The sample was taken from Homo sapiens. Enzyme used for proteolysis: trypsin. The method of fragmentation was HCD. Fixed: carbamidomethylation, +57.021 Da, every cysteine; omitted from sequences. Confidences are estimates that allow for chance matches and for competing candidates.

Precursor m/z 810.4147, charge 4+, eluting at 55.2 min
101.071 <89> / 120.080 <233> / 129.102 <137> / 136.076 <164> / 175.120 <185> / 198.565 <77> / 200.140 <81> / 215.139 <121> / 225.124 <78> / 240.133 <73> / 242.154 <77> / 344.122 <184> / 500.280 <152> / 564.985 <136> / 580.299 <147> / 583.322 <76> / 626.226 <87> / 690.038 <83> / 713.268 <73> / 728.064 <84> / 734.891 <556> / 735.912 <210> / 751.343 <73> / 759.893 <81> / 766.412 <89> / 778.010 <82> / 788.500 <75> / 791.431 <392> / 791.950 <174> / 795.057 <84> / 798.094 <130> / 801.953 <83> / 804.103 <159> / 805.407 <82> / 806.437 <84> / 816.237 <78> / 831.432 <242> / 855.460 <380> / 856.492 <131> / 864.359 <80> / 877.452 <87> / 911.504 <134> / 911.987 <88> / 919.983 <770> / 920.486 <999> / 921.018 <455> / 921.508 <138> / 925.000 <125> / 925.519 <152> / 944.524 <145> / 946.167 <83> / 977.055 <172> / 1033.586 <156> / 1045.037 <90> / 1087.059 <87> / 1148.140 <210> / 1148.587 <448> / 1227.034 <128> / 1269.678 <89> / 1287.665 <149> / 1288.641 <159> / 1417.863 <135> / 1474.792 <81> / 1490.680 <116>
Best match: (+42.01)-SKELTTEIDNNIEQISSYKSEITELRR - 0.60
Ion assignments:
101.071 <89> imm. Q / 120.080 <233> n/a / 129.102 <137> n/a / 136.076 <164> imm. Y / 175.120 <185> y1 / 198.565 <77> n/a / 200.140 <81> n/a / 215.139 <121> n/a / 225.124 <78> n/a / 240.133 <73> b2-H2O / 242.154 <77> n/a / 344.122 <184> int(DNN) / 500.280 <152> int(TELR) / 564.985 <136> n/a / 580.299 <147> n/a / 583.322 <76> n/a / 626.226 <87> n/a / 690.038 <83> n/a / 713.268 <73> n/a / 728.064 <84> n/a / 734.891 <556> y12(2+) / 735.912 <210> n/a / 751.343 <73> n/a / 759.893 <81> n/a / 766.412 <89> n/a / 778.010 <82> n/a / 788.500 <75> n/a / 791.431 <392> y13(2+) / 791.950 <174> n/a / 795.057 <84> n/a / 798.094 <130> n/a / 801.953 <83> n/a / 804.103 <159> n/a / 805.407 <82> n/a / 806.437 <84> n/a / 816.237 <78> n/a / 831.432 <242> n/a / 855.460 <380> y14(2+) / 856.492 <131> n/a / 864.359 <80> n/a / 877.452 <87> n/a / 911.504 <134> n/a / 911.987 <88> n/a / 919.983 <770> y15(2+) / 920.486 <999> y15(2+)+i / 921.018 <455> n/a / 921.508 <138> n/a / 925.000 <125> n/a / 925.519 <152> n/a / 944.524 <145> n/a / 946.167 <83> n/a / 977.055 <172> n/a / 1033.586 <156> n/a / 1045.037 <90> n/a / 1087.059 <87> n/a / 1148.140 <210> n/a / 1148.587 <448> n/a / 1227.034 <128> n/a / 1269.678 <89> n/a / 1287.665 <149> n/a / 1288.641 <159> n/a / 1417.863 <135> n/a / 1474.792 <81> n/a / 1490.680 <116> n/a